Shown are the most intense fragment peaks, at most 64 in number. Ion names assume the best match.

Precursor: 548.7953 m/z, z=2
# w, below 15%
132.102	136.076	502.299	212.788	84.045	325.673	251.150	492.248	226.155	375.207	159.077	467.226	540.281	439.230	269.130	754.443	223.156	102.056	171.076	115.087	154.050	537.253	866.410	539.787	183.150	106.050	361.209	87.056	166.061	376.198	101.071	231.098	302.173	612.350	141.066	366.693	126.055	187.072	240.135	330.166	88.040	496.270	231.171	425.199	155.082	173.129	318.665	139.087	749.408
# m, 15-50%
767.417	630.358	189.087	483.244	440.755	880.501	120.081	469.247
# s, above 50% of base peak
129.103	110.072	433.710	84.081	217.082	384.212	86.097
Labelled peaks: 132.102: y1 +L; 231.171: y2 +V; 502.299: y4 +RD; 630.358: y5 +Q; 767.417: y6 +H; 384.212: y6^2; 880.501: y7 +L; 440.755: y7^2; 217.082: b2 +SE; 330.166: b3 +L; 467.226: b4 +H; 376.198: b6^2 +QR; 866.410: b7 +D; 433.710: b7^2; 483.244: b8^2 +V; 612.350: y5-18; 749.408: y6-18; 375.207: y6-18^2; 496.270: y8-18^2; 425.199: b7-17^2; 189.087: a2; 302.173: a3; 439.230: a4; 539.787: parent-18^2; 540.281: parent-17^2; 223.156: int. LH-28; 251.150: int. LH; 537.253: int. HQRD; 84.045: E-18 immonium; 86.097: L/I immonium; 88.040: D immonium; 101.071: Q immonium; 102.056: E immonium; 110.072: H immonium
Peptide: SELHQRDVL
Match confidence: firm
Elemental formula: C46H77N15O16; Calculated mass: 1095.5673 Da; Error: +8.0 ppm; Share of listed intensity explained: 65%; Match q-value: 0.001; Stretches of unproven order: S1-E2

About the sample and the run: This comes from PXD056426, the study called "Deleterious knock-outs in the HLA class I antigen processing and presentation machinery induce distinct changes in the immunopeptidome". Biological source: Homo sapiens. The sample: strain: HAP1; material: cultured cells; extract: HLA class I immunopeptides (W6/32 immunoprecipitation). Digestion protocol: none (no protease). Instrument used: Q Exactive HF. Fragmentation used: HCD.